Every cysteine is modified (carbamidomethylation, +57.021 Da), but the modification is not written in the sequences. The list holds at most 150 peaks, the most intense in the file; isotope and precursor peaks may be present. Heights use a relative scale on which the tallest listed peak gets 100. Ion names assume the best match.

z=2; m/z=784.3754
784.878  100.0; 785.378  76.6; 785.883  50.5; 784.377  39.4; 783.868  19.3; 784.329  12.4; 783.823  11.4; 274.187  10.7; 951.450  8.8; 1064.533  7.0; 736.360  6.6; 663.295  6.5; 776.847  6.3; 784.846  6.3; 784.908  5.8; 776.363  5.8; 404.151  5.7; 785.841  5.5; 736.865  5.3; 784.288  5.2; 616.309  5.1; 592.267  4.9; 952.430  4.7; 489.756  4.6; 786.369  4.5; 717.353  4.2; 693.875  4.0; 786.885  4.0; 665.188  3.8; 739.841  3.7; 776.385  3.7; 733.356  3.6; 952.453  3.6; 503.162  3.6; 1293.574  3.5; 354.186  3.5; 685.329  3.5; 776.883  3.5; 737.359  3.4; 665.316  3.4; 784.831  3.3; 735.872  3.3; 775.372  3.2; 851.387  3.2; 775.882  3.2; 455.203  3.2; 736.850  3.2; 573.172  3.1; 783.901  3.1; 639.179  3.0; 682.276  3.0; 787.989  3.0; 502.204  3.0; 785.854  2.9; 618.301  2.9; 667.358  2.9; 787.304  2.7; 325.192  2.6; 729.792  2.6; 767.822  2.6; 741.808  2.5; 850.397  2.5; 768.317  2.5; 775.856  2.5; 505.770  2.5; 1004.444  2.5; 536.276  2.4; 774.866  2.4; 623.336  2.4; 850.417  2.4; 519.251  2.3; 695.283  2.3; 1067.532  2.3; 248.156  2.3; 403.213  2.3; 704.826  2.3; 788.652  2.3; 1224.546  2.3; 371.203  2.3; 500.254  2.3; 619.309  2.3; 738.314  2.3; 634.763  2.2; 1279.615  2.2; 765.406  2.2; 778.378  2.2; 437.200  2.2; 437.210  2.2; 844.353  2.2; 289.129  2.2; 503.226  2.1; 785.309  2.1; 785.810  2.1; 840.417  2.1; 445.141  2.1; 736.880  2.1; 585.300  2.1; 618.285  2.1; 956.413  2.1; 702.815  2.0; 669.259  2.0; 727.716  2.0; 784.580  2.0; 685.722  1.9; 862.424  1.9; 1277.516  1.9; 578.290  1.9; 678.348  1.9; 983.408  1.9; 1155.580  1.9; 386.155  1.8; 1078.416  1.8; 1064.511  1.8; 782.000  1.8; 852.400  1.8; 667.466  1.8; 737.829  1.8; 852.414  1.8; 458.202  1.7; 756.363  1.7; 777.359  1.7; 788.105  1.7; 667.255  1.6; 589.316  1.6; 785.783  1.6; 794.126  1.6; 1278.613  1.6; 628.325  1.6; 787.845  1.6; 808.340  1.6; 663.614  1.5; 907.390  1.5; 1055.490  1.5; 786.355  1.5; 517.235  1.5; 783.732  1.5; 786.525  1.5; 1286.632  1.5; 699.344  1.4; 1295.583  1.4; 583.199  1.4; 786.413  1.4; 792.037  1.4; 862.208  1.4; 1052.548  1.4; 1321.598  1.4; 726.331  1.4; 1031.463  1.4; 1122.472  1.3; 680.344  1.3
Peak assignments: 274.187 [y2], 536.276 [y4], 665.316 [y5], 850.397 [y7], 951.450 [y8], 1064.533 [y9], 1278.613 [y11], 289.129 [b2], 404.151 [b3], 503.226 [b4], 616.309 [b5], 717.353 [b6], 1031.463 [b9], 1293.574 [b11], 371.203 [y3-H2O], 519.251 [y4-NH3], 776.363 [y6-NH3], 386.155 [b3-H2O], 699.344 [b6-H2O], 756.363 [b7-H2O], 774.866 [precursor-H2O²⁺], 775.372 [precursor-NH3²⁺], 952.453 [y8 isotope], 1279.615 [y11 isotope]
Peptide call: CKDVLTGQEFDVR picked at isotope +1
Conf.: highly likely
Also possible: none
Calculated mass: 1565.7508 Da | Explained intensity: 12% | Backbone bonds with an ion: 8 of 12 | Measured neutral mass: 1566.736 Da (M+1 peak) | Order not shown by the fragments: C1-K2, G7-Q8, F10-D11, V12-R13

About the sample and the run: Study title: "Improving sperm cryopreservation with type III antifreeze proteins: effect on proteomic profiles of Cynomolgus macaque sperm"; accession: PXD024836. Conditions of this sample: organism: Macaca fascicularis; material: sperm. The sample was digested using trypsin. The measurements were made on timsTOF Pro.